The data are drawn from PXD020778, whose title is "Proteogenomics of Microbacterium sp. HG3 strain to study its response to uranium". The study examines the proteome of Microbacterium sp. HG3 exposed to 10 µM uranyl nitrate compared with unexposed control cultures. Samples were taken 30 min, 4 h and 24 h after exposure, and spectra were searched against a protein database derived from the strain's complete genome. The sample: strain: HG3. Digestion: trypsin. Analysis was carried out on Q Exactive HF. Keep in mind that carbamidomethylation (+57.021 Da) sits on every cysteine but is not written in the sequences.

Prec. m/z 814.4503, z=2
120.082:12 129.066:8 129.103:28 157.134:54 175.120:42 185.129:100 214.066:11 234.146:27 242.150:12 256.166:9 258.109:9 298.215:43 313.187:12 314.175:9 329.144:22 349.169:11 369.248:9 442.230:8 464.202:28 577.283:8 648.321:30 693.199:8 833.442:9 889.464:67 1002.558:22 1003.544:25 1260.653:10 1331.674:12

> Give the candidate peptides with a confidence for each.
{"LALAEQIGAIAIDDSK": "high"}

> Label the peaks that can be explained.
y2 at 234.146, y3 at 349.169, y4 at 464.202, y5 at 577.283, y6 at 648.321, y9 at 889.464, y10 at 1002.558, b2 at 185.129, b3 at 298.215, b4 at 369.248, y1-H2O at 129.103, a2 at 157.134, int. GA at 129.066, int. QI at 242.150, int. ALA at 256.166, int. EQ at 258.109, int. GAIA at 313.187, int. AEQ at 329.144, int. LAEQ at 442.230

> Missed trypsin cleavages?
No, none.

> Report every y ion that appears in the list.
y2, y3, y4, y5, y6, y9 and y10.

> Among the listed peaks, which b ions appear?
b2, b3 and b4.

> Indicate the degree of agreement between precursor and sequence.
The calculated m/z is 814.4487, so the error is +2.0 ppm.